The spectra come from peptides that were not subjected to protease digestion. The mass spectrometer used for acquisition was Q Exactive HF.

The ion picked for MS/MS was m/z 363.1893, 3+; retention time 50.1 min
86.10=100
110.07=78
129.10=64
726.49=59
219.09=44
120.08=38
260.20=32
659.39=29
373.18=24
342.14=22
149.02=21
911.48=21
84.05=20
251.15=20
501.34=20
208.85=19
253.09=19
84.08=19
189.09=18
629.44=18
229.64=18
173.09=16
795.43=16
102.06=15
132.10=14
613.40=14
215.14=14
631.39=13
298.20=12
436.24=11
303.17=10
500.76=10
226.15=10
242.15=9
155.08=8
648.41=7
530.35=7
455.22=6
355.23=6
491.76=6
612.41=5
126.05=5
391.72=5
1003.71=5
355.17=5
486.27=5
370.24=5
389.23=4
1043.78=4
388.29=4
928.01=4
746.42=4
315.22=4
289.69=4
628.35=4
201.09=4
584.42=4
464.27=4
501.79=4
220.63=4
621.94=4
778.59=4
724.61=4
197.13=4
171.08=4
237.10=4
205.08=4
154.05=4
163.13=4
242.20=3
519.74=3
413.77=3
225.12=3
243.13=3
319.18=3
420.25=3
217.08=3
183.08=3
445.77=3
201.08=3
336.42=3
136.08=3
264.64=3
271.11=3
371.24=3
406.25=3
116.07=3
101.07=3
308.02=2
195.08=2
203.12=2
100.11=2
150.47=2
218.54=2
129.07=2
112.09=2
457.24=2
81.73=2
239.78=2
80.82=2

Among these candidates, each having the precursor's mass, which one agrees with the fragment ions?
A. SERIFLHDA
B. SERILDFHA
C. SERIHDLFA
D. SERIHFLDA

Chosen: A (SERIFLHDA). Matching b and y ions: 9 for A, 5 for B, 5 for C and 6 for D.

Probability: 99%
Marked peaks: Imm-E-H2O (84.05); Imm-L/I (86.10); Imm-E (102.06); Imm-H (110.07); Imm-R-NH3 (112.09); Imm-F (120.08); a2+ (189.09); y2+ (205.08); b2+ (217.08); y3+ (342.14); b3-H2O+ (355.17); b3+ (373.18); y7++ (436.24); y4+ (455.22); b4+ (486.27); y8-H2O++ (491.76); y8++ (500.76); internal RIFL (530.35); b6+ (746.42)